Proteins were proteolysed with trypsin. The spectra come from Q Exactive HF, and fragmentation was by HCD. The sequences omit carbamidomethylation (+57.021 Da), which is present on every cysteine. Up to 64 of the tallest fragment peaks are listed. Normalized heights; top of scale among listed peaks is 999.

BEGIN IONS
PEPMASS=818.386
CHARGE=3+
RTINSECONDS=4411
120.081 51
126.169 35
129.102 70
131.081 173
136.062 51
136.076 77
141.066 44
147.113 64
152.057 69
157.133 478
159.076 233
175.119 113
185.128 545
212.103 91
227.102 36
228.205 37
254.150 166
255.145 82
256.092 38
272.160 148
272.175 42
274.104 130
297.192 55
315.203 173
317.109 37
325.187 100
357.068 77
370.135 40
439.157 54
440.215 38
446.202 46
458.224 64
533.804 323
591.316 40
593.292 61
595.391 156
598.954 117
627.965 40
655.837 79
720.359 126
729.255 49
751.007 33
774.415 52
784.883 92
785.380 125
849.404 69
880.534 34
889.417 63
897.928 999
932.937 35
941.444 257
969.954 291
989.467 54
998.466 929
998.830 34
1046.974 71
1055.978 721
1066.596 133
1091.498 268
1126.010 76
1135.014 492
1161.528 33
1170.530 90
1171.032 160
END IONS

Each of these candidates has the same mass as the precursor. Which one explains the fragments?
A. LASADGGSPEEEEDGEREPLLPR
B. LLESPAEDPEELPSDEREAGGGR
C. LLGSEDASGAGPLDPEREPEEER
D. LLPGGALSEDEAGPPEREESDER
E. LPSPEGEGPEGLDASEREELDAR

A.

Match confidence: confident, 99%
Annotation:
internal AS-CO 131.08
internal AS-H2O 141.07
a2 157.13
internal AS 159.08
y1 175.12
b2 185.13
internal PE 227.10
b3-H2O 254.15
y2-NH3 255.15
internal SAD-H2O 256.09
b3 272.16
y2 272.18
internal SAD 274.10
internal DGGS 317.11
b4-H2O 325.19
b5-H2O 440.22
b5 458.22
y9++ 533.80
y10++ 591.32
y5 595.39
y11++ 655.84
y12++ 720.36
internal PEEEED 729.26
y13++ 784.88
y13++ M+1 785.38
y14++ 849.40
y7 880.53
y15-NH3++ 889.42
y15++ 897.93
y16-NH3++ 932.94
y16++ 941.44
y17++ 969.95
y18-H2O++ 989.47
y18++ 998.47
y19-H2O++ 1046.97
y19++ 1055.98
y9 1066.60
b21++ 1091.50
y21-H2O++ 1126.01
y21++ 1135.01
y22-H2O++ 1161.53
y22++ 1170.53
y22++ M+1 1171.03